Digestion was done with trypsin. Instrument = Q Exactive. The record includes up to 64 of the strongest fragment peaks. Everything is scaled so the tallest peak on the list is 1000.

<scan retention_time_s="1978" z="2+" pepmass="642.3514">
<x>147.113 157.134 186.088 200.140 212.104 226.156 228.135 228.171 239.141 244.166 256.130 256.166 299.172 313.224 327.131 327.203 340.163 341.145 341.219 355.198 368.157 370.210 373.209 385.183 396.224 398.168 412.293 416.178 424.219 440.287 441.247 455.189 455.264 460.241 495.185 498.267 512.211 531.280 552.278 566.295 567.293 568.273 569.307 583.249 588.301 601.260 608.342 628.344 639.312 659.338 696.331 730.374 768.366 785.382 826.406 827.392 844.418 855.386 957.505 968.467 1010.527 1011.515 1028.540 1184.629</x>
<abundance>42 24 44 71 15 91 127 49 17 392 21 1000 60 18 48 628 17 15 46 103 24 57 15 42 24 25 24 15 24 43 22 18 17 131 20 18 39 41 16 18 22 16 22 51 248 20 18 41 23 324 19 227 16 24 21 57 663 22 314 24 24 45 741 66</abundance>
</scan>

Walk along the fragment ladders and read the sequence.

Precursor m/z 642.3514 at 2+ works out to 1282.688 Da neutral mass.

y ions read from the C-terminal end; the starting point is water plus a proton (19.018):
y1 147.113: +128.095 = K
y2 244.166: +97.053 = P
y3 373.209: +129.043 = E
y4 460.241: +87.032 = S
y5 531.280: +71.039 = A
y6 588.301: +57.021 = G
y7 659.338: +71.037 = A
y8 730.374: +71.036 = A
y9 844.418: +114.044 = N
y10 957.505: +113.087 = L/I
y11 1028.540: +71.035 = A
y(n) 1184.629: +156.089 = a gap that could be R, or G + V
Final y -> MH+: 99.07 = V

The b series is read from the N-terminus and starts from a proton (1.007):
b2 256.166: +255.159 = a gap that could be R + V
b3 327.203: +71.037 = A
b4 440.287: +113.084 = L/I

Reading, N- to C-terminus: V{156.089}ALNAAGASEPK (unresolved stretches are given as masses). L is written for L/I.

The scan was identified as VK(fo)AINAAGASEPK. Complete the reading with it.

156.089 = K(fo) (calculated 156.090)
The whole peptide comes to 1282.688 Da, against 1282.688 measured.

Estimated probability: 90%
Explained peaks:
147.11: y1
244.17: y2
373.21: y3
460.24: y4
531.28: y5
588.30: y6
659.34: y7
730.37: y8
844.42: y9
957.51: y10
1028.54: y11
1184.63: y12
256.17: b2
327.20: b3
440.29: b4
226.16: y2-H2O
355.20: y3-H2O
826.41: y9-H2O
827.39: y9-NH3
1010.53: y11-H2O
1011.52: y11-NH3
239.14: b2-NH3
608.34: b6-NH3
228.17: a2
412.29: a4
186.09: int(NA)
200.14: int(K(fo)A-CO)
228.14: int(K(fo)A)
299.17: int(AIN)
341.22: int(K(fo)AI)
370.21: int(AINA)
455.26: int(K(fo)AIN)